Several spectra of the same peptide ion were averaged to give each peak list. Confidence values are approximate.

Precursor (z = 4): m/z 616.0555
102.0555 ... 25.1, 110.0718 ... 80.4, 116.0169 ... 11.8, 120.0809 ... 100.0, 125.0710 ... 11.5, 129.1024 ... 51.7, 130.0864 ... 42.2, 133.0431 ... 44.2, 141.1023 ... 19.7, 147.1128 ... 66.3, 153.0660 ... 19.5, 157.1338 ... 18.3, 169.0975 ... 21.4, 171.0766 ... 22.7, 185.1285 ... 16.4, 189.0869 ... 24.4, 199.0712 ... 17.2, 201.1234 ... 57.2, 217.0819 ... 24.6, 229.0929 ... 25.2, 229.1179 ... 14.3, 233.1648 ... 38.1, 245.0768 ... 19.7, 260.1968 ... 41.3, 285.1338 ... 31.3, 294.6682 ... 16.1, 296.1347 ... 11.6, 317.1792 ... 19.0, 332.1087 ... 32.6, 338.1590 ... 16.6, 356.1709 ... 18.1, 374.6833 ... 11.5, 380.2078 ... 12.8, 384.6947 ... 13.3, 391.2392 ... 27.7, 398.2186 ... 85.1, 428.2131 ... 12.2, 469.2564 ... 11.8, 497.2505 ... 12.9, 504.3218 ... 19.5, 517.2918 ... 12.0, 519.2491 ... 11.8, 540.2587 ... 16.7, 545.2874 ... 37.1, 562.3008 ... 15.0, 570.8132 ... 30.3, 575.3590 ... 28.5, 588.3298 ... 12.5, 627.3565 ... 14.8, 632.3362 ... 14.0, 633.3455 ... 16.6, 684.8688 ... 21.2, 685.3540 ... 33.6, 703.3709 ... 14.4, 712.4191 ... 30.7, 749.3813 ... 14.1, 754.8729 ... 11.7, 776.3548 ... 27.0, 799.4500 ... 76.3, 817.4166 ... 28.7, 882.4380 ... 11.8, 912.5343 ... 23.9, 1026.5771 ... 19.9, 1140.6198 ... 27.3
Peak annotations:
m/z 147.1128: y1 +K
m/z 260.1968: y2 +L
m/z 391.2392: y3 +M
m/z 504.3218: y4 +L
m/z 575.3590: y5 +A
m/z 712.4191: y6 +H
m/z 799.4500: y7 +S
m/z 912.5343: y8 +L
m/z 1026.5771: y9 +N
m/z 1140.6198: y10 +N
m/z 570.8132: y10++
m/z 627.3565: y11++ +I
m/z 684.8688: y12++ +D
m/z 398.2186: b3 +FIH
m/z 545.2874: b4 +F
m/z 776.3548: b6 +AC(+57.02)
m/z 129.1024: y1-H2O
m/z 130.0864: y1-NH3
m/z 562.3008: y10-NH3++
m/z 380.2078: b3-H2O
m/z 233.1648: a2
m/z 517.2918: a4
m/z 157.1338: int AL-CO
m/z 171.0766: int TS-H2O
m/z 185.1285: int AL
m/z 189.0869: int TS
m/z 199.0712: int SE-H2O
m/z 201.1234: int LS
m/z 217.0819: int SE
m/z 229.0929: int NN
m/z 229.1179: int DI
m/z 245.0768: int ED
m/z 285.1338: int HF
m/z 296.1347: int SHA
m/z 332.1087: int SED
m/z 356.1709: int HFA
m/z 469.2564: int IHFA
m/z 102.0555: immonium E
m/z 110.0718: immonium H
m/z 120.0809: immonium F
m/z 133.0431: immonium C(cam)
Likeliest peptide: FIHFAC(+57.02)TSEDINNLSHALMLK (prob. 0.99)
Formula: C109H169N29O32S2
Calculated mass: 2460.1930 Da
Share of listed intensity explained: 78%
Protein: Adenylosuccinate lyase (purB, P0AB89)
Organism: Escherichia coli

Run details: The sample under study is from Escherichia coli. Fragmented using HCD.